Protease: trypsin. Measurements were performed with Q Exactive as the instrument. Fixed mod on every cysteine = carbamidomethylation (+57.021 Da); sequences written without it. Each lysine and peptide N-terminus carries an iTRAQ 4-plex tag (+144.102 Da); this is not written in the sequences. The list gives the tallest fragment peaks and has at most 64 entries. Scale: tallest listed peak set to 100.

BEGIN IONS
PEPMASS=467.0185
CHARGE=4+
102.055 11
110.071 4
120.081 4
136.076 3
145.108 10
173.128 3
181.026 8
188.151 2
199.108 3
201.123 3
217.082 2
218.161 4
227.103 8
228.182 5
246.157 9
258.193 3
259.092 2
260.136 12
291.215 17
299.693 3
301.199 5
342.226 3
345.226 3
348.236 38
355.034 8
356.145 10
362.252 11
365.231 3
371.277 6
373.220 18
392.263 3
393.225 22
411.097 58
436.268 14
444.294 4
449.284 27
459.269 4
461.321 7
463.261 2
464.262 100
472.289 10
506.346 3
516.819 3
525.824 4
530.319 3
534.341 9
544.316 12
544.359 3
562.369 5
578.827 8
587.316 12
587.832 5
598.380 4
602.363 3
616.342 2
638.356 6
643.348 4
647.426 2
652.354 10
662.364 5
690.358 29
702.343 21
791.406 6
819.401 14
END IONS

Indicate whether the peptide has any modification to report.
Negative.

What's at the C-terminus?
Residue: lysine (K).

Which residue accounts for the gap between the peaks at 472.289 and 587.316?
Gap: 115.027 | Match: aspartate (D) | Residue mass: 115.027

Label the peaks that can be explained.
291.22 y1 +K | 348.24 y2 +G | 449.28 y3 +T | 562.37 y4 +L | 525.82 y7^2 +KSE | 260.14 b1 +D | 373.22 b2 +L | 472.29 b3 +V | 587.32 b4 +D | 702.34 b5 +D | 544.32 b7^2 +LK | 587.83 b8^2 +S | 652.35 b9^2 +E | 544.36 y4-H2O | 516.82 y7-H2O^2 | 578.83 b8-H2O^2 | 643.35 b9-H2O^2 | 345.23 a2 | 444.29 a3 | 602.36 int. LKSE | 616.34 int. DDLK | 102.06 immonium E | 145.11 tag ion

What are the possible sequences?
DLVDDLKSELTGK, confident, 99%